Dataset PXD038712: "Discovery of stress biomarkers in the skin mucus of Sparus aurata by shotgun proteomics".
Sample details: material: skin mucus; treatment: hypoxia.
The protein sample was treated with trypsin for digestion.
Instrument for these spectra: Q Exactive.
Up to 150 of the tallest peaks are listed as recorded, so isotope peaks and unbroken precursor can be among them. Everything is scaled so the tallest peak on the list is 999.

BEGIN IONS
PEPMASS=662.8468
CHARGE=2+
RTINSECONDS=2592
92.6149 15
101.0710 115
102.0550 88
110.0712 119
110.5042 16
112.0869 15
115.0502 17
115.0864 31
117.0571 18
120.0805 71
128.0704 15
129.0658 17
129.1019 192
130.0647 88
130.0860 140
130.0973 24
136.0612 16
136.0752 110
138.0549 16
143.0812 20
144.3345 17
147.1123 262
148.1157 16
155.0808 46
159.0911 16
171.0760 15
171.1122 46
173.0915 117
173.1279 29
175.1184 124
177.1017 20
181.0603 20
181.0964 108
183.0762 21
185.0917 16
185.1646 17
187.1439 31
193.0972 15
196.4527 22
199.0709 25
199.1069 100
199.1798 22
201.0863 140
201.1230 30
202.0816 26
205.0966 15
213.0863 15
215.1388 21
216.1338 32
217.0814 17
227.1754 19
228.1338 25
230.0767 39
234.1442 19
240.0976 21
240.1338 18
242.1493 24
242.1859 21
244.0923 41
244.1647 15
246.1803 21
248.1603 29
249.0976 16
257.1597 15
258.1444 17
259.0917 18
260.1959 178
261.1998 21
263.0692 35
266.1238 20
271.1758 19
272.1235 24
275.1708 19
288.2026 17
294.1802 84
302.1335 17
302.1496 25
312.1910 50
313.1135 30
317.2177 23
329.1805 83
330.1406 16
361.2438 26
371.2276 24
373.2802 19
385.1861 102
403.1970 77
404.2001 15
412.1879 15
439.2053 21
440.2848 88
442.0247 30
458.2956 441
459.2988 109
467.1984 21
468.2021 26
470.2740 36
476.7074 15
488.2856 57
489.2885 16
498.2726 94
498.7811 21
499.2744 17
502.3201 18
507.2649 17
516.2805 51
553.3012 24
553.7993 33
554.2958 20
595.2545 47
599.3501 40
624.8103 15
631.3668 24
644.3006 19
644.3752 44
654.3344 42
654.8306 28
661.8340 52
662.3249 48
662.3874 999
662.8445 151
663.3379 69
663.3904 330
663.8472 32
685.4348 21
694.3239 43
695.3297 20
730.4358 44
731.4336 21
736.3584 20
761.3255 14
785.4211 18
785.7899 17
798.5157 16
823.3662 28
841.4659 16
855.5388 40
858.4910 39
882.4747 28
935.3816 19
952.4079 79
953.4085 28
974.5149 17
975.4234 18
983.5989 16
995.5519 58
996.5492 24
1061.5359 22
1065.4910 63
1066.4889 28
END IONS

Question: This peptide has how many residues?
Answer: Length: 11 residues.

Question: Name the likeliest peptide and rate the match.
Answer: SNQHQVEELLK
Confidence: 0.99

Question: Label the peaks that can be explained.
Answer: [(101.0710, "imm. Q"), (102.0550, "imm. E"), (110.0712, "imm. H"), (129.1019, "y1-H2O"), (130.0860, "y1-NH3"), (147.1123, "y1"), (148.1157, "y1 iso1"), (202.0816, "b2"), (242.1859, "y2-H2O"), (260.1959, "y2"), (261.1998, "y2 iso1"), (313.1135, "b3-NH3"), (330.1406, "b3"), (373.2802, "y3"), (412.1879, "b7++"), (439.2053, "a4"), (467.1984, "b4"), (476.7074, "b8++"), (498.2726, "y8++"), (502.3201, "y4"), (553.3012, "y9-H2O++"), (553.7993, "y9-NH3++"), (554.2958, "y9-NH3++ iso1"), (595.2545, "b5"), (631.3668, "y5"), (654.3344, "prec-NH3++"), (654.8306, "prec-NH3++ iso1"), (662.8445, "prec++"), (694.3239, "b6"), (695.3297, "b6 iso1"), (730.4358, "y6"), (731.4336, "y6 iso1"), (823.3662, "b7"), (841.4659, "y7-NH3"), (858.4910, "y7"), (935.3816, "b8-NH3"), (952.4079, "b8"), (953.4085, "b8 iso1"), (995.5519, "y8"), (996.5492, "y8 iso1"), (1065.4910, "b9"), (1066.4889, "b9 iso1")]

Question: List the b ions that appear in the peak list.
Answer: b2, b3, b4, b5, b6, b7, b8 and b9.

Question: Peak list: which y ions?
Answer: y1, y2, y3, y4, y5, y6, y7 and y8.

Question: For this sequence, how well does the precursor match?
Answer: That is an error of +0.6 ppm, since the calculated m/z is 662.8464.

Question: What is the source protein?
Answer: GTPase IMAP family member 7-like (LOC115589571, A0A671UN62), residues 180 to 190.